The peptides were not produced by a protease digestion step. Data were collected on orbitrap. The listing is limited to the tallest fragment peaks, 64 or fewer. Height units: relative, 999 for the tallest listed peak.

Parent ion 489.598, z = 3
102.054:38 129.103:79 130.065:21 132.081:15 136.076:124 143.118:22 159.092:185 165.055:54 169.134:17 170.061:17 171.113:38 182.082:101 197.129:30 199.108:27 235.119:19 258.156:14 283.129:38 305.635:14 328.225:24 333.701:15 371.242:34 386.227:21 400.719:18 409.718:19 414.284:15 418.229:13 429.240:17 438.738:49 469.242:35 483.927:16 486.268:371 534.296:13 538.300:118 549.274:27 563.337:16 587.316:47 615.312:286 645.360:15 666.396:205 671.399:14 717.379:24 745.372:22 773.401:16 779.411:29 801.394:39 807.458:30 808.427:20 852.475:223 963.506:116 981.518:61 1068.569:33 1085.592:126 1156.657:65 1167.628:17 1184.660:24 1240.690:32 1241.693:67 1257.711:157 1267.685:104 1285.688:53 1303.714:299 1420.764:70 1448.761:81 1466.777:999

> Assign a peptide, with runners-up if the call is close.
RTLDEWKRVTY
ID confidence: 0.99
Competing matches: nothing close

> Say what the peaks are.
182.082 = y1 | 283.129 = y2 | 538.300 = y4 | 666.396 = y5 | 333.701 = y5++ | 852.475 = y6 | 981.518 = y7 | 258.156 = b2 | 371.242 = b3 | 486.268 = b4 | 615.312 = b5 | 801.394 = b6 | 1085.592 = b8 | 1184.660 = b9 | 418.229 = y6-NH3++ | 963.506 = y7-H2O | 469.242 = b4-NH3 | 1068.569 = b8-NH3 | 534.296 = b8-H2O++ | 1167.628 = b9-NH3 | 1267.685 = b10-H2O | 587.316 = a5 | 773.401 = a6 | 1156.657 = a9 | 483.927 = p-NH3+++ | 1466.777 = p | 136.076 = Y immonium | 159.092 = W immonium

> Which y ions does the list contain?
y1, y2, y4, y5, y6 and y7.